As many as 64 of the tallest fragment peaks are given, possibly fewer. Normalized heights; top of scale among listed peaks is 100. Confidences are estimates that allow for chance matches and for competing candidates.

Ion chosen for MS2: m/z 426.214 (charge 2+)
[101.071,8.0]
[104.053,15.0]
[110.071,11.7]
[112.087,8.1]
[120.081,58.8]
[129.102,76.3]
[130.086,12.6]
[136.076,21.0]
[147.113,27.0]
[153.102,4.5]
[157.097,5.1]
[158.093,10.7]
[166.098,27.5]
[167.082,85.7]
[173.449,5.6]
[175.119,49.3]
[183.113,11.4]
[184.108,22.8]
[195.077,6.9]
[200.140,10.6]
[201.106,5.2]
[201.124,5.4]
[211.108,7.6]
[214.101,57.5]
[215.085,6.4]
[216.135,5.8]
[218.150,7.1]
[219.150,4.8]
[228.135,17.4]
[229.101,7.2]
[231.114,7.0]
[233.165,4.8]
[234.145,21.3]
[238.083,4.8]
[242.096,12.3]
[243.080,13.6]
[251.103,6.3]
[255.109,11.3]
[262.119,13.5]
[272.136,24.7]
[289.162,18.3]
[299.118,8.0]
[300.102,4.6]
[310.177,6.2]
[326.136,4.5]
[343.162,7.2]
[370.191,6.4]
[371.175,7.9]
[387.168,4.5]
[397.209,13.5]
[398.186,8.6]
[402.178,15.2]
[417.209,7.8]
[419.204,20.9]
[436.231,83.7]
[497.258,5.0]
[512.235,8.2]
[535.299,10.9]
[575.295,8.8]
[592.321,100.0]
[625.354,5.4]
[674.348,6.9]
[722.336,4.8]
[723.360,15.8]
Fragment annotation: 101.071 a1 | 104.053 Imm-M | 112.087 Imm-R-NH3 | 120.081 Imm-F | 129.102 internal-GV-CO | 157.097 internal-GV | 158.093 y1-NH3 | 175.119 y1 | 242.096 b2-H2O | 243.080 b2-NH3 | 262.119 internal-FN | 272.136 y2-NH3 | 289.162 y2 | 299.118 b3-H2O | 300.102 b3-NH3 | 398.186 b4-H2O | 417.209 precursor-H2O++ | 419.204 y3-NH3 | 436.231 y3 | 535.299 y4 | 575.295 y5-NH3 | 592.321 y5 | 723.360 y6
Call: QMGVFNR (99%)
PTMs: none; Calculated mass: 850.4120 Da; Explained intensity: 53%; Bond coverage: 6 of 6; Taxon: Fusobacterium nucleatum; Precursor neutral mass: 850.413 Da

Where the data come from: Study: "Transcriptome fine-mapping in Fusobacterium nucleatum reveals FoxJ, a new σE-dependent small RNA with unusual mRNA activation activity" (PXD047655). Source organism: Fusobacterium nucleatum subsp. nucleatum ATCC 23726. Sample conditions: strain: ATCC 23726; material: cells; genome: NZ_CP028109.1. The protease used was trypsin. These are HCD spectra acquired on Orbitrap Fusion.